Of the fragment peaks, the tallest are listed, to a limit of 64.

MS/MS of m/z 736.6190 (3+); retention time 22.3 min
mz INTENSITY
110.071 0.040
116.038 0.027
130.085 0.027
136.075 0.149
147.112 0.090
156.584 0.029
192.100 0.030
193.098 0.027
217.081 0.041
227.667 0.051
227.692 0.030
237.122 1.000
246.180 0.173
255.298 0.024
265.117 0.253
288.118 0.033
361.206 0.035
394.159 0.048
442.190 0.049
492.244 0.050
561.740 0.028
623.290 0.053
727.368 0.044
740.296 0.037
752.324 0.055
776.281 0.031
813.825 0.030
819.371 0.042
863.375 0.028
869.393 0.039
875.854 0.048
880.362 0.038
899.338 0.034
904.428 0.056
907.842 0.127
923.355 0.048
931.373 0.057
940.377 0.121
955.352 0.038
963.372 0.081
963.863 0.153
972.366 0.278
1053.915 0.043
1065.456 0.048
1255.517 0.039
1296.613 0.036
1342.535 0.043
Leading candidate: TYEGMM[+15.9949]HSSC[+57.0215]QQEMMDVK
Estimated confidence: 70%
Also possible: TYEGM[+15.9949]MHSSC[+57.0215]QQEMMDVK (prob. 25%)
The site of the modification is ambiguous.
From protein: Acyl-protein thioesterase 1 (LYPLA1, O75608)
Taxon: Homo sapiens
Peak labels, taking the likeliest candidate: immonium H at 110.071, y1-NH3+ at 130.085, immonium Y at 136.075, y1+ at 147.112, a2+ at 237.122, y2+ at 246.180, b2+ at 265.117, y3+ at 361.206, b3+ at 394.159, y4+ at 492.244, y5+ at 623.290, y12++ at 740.296, y6+ at 752.324, y13++ at 813.825, y7-NH3+ at 863.375, y15-CH4SO++ at 875.854, y15-NH3++ at 899.338, y15++ at 907.842, y16-CH4SO++ at 940.377, y16-H2O++ at 963.372, y16-NH3++ at 963.863, y16++ at 972.366, y17++ at 1053.915, y10+ at 1255.517, y11+ at 1342.535

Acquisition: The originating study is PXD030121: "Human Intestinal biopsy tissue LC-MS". The sample is from Homo sapiens. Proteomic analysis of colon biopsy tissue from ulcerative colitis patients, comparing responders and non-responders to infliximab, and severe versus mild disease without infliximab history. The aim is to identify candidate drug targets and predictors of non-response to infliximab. Conditions of this sample: material: colon biopsy tissue; clinical group: severe ulcerative colitis; treatment: none (no infliximab history). Enzyme used for proteolysis: trypsin. Precursors were fragmented using HCD; instrument: Orbitrap Exploris 480.